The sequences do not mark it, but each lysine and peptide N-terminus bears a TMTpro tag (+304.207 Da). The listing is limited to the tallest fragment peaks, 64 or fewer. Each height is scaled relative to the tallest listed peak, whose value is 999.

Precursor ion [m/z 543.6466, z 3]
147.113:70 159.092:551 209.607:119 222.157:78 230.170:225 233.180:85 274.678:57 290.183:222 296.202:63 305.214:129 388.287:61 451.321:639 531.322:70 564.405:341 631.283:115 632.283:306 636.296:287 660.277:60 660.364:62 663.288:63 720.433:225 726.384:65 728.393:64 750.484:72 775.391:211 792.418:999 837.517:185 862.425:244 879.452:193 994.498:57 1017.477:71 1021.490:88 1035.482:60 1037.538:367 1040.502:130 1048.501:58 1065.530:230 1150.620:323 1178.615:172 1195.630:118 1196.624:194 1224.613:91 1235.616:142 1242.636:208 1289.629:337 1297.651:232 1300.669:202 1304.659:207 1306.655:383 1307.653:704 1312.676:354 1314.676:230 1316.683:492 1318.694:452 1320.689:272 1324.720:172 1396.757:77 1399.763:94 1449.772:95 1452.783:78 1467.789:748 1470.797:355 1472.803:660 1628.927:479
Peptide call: SREDSWLK (confidence 99%)
Modifications: only the fixed ones
Elemental formula: C60[13C]14H119N15[15N]4O21
Calculated mass: 1627.9179 Da
Precursor mass error: +0.0 ppm
Share of listed intensity explained: 36%
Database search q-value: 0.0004
Organism: Homo sapiens
Observed mass: 1627.918 Da
Residues the ladder does not order: S1-R2, E3-D4
What each peak is:
mz,ion
159.092,immonium W
274.678,b2++
305.214,whole tag
451.321,y1
531.322,b2-NH3
564.405,y2
660.364,b3-NH3
750.484,y3
775.391,b4-NH3
792.418,b4
837.517,y4
862.425,b5-NH3
879.452,b5
1037.538,a6
1048.501,b6-NH3
1065.530,b6
1150.620,a7
1178.615,b7
1628.927,prec

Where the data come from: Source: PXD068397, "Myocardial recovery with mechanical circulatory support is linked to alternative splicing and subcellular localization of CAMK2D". The sample under study is from Homo sapiens. Enzymatic digestion was performed using trypsin. Data acquired on Q Exactive HF-X. Note that fragments of known charge are reported as if singly charged.